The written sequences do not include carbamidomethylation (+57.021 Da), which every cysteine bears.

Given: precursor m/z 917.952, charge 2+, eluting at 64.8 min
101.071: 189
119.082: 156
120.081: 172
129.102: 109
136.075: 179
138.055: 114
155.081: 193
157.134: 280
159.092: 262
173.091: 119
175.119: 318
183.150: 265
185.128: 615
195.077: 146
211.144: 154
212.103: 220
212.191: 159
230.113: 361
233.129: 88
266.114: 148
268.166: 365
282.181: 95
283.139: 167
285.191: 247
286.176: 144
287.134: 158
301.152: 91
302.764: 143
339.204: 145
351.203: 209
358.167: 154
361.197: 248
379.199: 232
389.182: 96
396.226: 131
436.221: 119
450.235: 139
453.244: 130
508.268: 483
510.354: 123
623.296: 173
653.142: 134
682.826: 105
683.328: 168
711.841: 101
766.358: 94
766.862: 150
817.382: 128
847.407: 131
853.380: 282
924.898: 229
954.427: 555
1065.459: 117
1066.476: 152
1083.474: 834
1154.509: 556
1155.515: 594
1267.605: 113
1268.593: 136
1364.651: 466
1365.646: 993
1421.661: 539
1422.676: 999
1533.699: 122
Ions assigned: 101.071 Imm-Q, 120.081 Imm-F, 155.081 internal GP, 157.134 a(2), 159.092 Imm-W, 173.091 internal AT, 175.119 y(1), 183.150 internal PL-CO, 185.128 b(2), 211.144 internal PL, 212.103 internal TQ-H2O, 230.113 internal TQ, 268.166 b(3)-H2O, 282.181 internal PLA, 283.139 internal QGP, 286.176 b(3), 287.134 internal TQG, 301.152 internal ATQ, 339.204 internal GPLA, 361.197 y(2), 396.226 b(4)-H2O, 453.244 b(5)-H2O, 508.268 y(3), 623.296 y(4), 682.826 y(11)++, 683.328 y(11)++ isotope, 766.358 y(13)-H2O++, 766.862 y(13)-NH3++, 817.382 y(14)-NH3++, 853.380 y(6), 954.427 y(7), 1065.459 y(8)-H2O, 1083.474 y(8), 1154.509 y(9), 1155.515 y(9) isotope, 1267.605 y(10), 1364.651 y(11), 1421.661 y(12)
Candidates:
#1 IATQGPLAETTEDFWR (secure)
Mods: none
Calculated monoisotopic mass: 1833.8897 Da
Explained intensity: 65%
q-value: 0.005
Termini: one end was not made by the enzyme
Residues the ladder does not order: I1-A2, T11-E12

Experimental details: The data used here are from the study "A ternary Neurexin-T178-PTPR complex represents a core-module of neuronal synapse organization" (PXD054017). Species listed for the study: Mus musculus and Rattus norvegicus. For digestion, trypsin was used.